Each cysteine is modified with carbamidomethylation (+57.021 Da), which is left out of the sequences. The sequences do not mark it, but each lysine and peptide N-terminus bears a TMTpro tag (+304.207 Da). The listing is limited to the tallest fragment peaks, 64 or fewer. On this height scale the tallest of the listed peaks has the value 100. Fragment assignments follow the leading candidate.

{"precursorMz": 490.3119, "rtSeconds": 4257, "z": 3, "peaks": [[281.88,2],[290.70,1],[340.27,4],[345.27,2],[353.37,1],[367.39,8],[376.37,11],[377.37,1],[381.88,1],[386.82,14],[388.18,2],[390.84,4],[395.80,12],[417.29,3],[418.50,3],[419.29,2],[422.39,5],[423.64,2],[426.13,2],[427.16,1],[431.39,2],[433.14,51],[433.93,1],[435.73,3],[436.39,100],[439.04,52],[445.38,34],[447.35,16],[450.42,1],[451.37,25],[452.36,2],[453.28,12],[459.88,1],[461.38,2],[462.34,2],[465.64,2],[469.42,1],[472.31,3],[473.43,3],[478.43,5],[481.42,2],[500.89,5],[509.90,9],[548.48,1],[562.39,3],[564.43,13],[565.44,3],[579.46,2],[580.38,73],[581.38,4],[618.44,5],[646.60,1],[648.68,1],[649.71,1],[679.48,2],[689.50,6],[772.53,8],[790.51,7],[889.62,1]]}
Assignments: y1 451.37 | y2 580.38 | y3 679.48 | y3 2+ 340.27 | y4 2+ 390.84 | b3 618.44 | b4 689.50 | b5 790.51 | b5 2+ 395.80 | b6 889.62 | b6 2+ 445.38 | b7 2+ 509.90 | y2-H2O 562.39 | y5-H2O 2+ 417.29 | b5-H2O 772.53 | b5-H2O 2+ 386.82 | b6-H2O 2+ 436.39 | b7-H2O 2+ 500.89 | y1 isotope 452.36 | y2 isotope 581.38
Sequences that fit: {"SLIATVEK": 0.99}
Mods: only the fixed ones; Share of listed intensity explained: 58%; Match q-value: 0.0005; Protein's organism: Homo sapiens; Order not fixed by the main ion series: S1-I3

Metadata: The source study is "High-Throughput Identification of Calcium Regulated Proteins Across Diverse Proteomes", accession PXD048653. Derived from Homo sapiens. Recorded for this sample: strain: HEK293T; material: cell lysate, soluble fraction after heating; treatment: thermal gradient 42-62 °C (PISA); fraction: 2. Digestion enzyme: trypsin. Note that the data were acquired on Orbitrap Eclipse with CID fragmentation. The fragment scans are low resolution (about ±0.5 m/z).